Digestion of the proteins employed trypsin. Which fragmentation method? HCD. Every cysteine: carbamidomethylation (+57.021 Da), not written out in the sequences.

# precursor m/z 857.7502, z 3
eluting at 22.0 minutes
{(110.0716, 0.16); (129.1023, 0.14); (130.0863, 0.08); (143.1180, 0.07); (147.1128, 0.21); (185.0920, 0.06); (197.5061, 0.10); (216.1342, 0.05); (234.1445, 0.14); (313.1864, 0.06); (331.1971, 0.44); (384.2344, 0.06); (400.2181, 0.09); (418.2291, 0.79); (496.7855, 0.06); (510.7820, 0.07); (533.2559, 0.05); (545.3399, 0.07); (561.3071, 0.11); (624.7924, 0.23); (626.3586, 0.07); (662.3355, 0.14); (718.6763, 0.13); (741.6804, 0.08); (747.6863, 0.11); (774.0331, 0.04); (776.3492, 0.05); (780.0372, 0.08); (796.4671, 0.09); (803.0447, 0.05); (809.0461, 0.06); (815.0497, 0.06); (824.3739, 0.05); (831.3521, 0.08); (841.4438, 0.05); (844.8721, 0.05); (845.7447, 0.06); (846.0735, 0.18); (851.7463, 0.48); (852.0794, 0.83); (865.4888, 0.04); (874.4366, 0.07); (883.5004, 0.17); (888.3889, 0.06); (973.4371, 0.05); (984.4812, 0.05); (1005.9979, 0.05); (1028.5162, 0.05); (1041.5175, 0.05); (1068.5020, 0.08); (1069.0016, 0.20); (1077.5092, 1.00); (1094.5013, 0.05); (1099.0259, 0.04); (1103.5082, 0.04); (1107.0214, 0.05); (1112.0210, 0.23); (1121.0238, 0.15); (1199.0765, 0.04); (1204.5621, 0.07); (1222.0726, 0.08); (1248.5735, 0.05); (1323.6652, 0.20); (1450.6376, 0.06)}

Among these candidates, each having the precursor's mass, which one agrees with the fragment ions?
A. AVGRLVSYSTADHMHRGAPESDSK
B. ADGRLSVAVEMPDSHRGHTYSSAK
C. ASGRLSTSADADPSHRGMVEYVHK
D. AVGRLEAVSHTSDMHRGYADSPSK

Answer: D
A count of matched b and y ions gives 5 for A, 1 for B, 1 for C and 26 for D.

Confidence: very high, 99%
Peak annotations: 110.0716 immonium H, 129.1023 y1-H2O, 130.0863 y1-NH3, 143.1180 a2, 147.1128 y1, 185.0920 internal-SP, 216.1342 y2-H2O, 234.1445 y2, 313.1864 y3-H2O, 331.1971 y3, 384.2344 b4, 400.2181 y4-H2O, 418.2291 y4, 510.7820 b10^2+, 533.2559 y5, 561.3071 b11^2+, 624.7924 y11^2+, 626.3586 b6, 662.3355 b13^2+, 776.3492 y14^2+, 796.4671 b8, 824.3739 y8, 844.8721 y15^2+, 851.7463 prec-H2O^3+, 852.0794 prec-NH3^3+, 865.4888 b9-H2O, 874.4366 b16^2+, 883.5004 b9, 888.3889 y16^2+, 973.4371 y18^2+, 984.4812 b18^2+, 1068.5020 b20-H2O^2+, 1069.0016 b20-NH3^2+, 1077.5092 b20^2+, 1094.5013 y20^2+, 1112.0210 b21-H2O^2+, 1121.0238 b21^2+, 1204.5621 b23-NH3^2+, 1248.5735 y11, 1323.6652 b13, 1450.6376 y13